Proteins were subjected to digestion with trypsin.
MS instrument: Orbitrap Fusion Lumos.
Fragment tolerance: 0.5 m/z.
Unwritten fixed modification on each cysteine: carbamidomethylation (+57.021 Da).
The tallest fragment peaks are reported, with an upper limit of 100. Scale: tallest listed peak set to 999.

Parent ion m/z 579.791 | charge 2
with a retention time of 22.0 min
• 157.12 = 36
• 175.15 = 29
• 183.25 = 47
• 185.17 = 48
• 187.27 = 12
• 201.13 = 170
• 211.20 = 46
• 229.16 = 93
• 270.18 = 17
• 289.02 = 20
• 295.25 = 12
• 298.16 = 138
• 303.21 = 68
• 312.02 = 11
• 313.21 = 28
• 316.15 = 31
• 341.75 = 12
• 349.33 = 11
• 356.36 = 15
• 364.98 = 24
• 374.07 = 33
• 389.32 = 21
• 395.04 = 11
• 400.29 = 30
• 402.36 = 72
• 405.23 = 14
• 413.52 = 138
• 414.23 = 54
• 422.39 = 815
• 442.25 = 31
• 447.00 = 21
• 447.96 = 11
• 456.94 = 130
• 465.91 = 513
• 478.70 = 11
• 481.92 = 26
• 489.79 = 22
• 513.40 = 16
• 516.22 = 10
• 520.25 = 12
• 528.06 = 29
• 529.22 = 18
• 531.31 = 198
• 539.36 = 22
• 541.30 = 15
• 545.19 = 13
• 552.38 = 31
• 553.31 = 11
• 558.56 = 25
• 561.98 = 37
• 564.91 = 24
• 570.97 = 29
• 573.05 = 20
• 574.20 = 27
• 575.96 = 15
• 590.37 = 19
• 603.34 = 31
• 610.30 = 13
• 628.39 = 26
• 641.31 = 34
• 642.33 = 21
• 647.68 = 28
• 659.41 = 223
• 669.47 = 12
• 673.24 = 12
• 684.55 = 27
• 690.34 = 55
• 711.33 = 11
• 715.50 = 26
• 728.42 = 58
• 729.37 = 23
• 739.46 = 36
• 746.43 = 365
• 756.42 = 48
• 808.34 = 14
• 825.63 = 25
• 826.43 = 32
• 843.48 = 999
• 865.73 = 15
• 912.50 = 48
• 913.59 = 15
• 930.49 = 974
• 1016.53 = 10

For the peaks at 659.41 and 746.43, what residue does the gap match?
They sit 87.02 apart, and that matches serine (S) (residue mass 87.03).

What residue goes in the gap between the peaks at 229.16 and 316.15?
A residue mass of 87.03, that of serine (S), matches the observed gap of 86.99.

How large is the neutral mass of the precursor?
The value is 1157.567 Da, the product of (m/z − 1.00728) and 2.

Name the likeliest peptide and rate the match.
#1 EVSPSQEVQR, probability 99%

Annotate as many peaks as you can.
843.48 is y7, 930.49 is y8, 422.39 is y7++, 465.91 is y8++, 746.43 is y6, 659.41 is y5, 531.31 is y4, 201.13 is a2, 298.16 is b3-H2O, 413.52 is y7-H2O++, 456.94 is y8-H2O++, 229.16 is b2, 402.36 is y3, 303.21 is y2, 728.42 is y6-H2O, 912.50 is y8-H2O, 211.20 is b2-H2O, 157.12 is y1-H2O, 739.46 is b7-H2O, 641.31 is y5-H2O, 826.43 is y7-NH3, 316.15 is b3, 175.15 is y1, 570.97 is parent-H2O++, 628.39 is b6, 913.59 is y8-H2O 13C

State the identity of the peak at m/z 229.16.
m/z 229.16 corresponds to b2, i.e. the first 2 residues (EV), charge 1+.

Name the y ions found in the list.
y1, y2, y3, y4, y5, y6, y7 and y8.